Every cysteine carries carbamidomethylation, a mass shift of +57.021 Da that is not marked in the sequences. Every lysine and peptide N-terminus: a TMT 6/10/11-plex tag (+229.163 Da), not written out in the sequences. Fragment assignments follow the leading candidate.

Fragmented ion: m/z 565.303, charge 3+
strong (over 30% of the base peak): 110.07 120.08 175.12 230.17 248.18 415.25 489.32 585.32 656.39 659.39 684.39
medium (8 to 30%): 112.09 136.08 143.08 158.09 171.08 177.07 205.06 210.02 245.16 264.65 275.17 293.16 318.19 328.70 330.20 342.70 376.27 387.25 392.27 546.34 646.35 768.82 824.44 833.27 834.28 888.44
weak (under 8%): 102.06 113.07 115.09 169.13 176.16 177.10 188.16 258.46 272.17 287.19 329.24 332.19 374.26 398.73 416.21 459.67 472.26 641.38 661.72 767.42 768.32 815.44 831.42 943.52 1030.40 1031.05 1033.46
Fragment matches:
120.08	F immonium
143.08	internal P(+15.99)G-CO
171.08	internal P(+15.99)G
177.07	internal M(+15.99)G-CO
205.06	internal M(+15.99)G
230.17	whole tag
245.16	y2^2+
287.19	b1
330.20	y4^2+
376.27	y1
387.25	a2
415.25	b2
489.32	y2
546.34	y3
585.32	b4
641.38	y4-H2O
656.39	a5
659.39	y4
684.39	b5
767.42	b6-CH4SO
824.44	b7-CH4SO
831.42	b6
888.44	b7
Matches:
1. GQP(+15.99)GVM(+15.99)GFP(+15.99)GP(+15.99)K - more likely than not
Precursor neutral mass: 1692.887 Da

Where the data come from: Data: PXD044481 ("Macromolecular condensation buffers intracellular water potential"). Species of origin: Mus musculus. The sample: material: primary lung fibroblasts; tmt channels: control, hypoosmotic, hyperosmotic, low temperature, high temperature (duplicates) mixed in one run. The peptides come from proteins digested with trypsin. Instrument and fragmentation method: Q Exactive, HCD.